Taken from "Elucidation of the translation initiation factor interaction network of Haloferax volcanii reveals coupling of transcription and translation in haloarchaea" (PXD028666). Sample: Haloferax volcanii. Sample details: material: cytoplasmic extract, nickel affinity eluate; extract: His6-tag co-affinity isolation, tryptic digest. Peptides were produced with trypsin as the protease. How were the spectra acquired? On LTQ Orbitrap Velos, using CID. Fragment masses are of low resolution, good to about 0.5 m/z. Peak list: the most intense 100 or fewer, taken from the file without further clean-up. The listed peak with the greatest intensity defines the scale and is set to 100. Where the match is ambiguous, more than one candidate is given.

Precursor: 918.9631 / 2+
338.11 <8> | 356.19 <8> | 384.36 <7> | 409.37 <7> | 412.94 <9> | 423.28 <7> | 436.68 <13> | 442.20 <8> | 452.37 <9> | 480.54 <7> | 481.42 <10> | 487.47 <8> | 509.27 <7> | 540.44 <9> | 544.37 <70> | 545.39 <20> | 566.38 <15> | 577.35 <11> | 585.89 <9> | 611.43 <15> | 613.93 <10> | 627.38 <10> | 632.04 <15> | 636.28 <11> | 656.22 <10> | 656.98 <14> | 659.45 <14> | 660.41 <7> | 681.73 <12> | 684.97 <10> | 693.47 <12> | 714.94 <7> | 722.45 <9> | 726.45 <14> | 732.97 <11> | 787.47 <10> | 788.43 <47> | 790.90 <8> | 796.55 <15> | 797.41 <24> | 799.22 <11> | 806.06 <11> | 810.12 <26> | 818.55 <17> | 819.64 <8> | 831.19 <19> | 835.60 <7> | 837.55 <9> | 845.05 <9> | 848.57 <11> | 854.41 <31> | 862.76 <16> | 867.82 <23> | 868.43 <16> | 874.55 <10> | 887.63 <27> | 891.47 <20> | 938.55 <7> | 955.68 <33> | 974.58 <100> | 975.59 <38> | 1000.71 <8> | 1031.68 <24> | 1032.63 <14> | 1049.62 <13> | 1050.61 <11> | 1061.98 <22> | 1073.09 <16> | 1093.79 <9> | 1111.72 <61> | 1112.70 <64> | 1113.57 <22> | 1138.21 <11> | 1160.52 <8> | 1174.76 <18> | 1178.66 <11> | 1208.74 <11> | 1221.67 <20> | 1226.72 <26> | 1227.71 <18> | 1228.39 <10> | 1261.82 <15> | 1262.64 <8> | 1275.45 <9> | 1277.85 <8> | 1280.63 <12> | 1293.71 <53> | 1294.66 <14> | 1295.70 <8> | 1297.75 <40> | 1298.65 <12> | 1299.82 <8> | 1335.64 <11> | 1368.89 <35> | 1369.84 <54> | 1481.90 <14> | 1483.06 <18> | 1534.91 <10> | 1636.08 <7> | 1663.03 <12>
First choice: INQLAADHSVEDLQQR (very high)
Formula: C76H125N25O28 | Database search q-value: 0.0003 | Species: Haloferax volcanii | Precursor neutral mass: 1835.912 Da | Order taken from the database: N2-Q3, L13-Q14
Peak identities:
* 544.37 = y4
* 659.45 = y5
* 788.43 = y6
* 887.63 = y7
* 974.58 = y8
* 1111.72 = y9
* 1226.72 = y10
* 613.93 = y10(2+)
* 1297.75 = y11
* 1368.89 = y12
* 684.97 = y12(2+)
* 1481.90 = y13
* 862.76 = y15(2+)
* 356.19 = b3
* 540.44 = b5
* 611.43 = b6
* 726.45 = b7
* 1049.62 = b10
* 1178.66 = b11
* 1293.71 = b12
* 1534.91 = b14
* 1663.03 = b15
* 1208.74 = y10-H2O
* 452.37 = b4-NH3
* 1031.68 = b10-H2O
* 835.60 = a8
* 545.39 = y4 M+1
* 660.41 = y5 M+1
* 975.59 = y8 M+1
* 1050.61 = b10 M+1
* 1227.71 = y10 M+1
* 1294.66 = b12 M+1
* 1298.65 = y11 M+1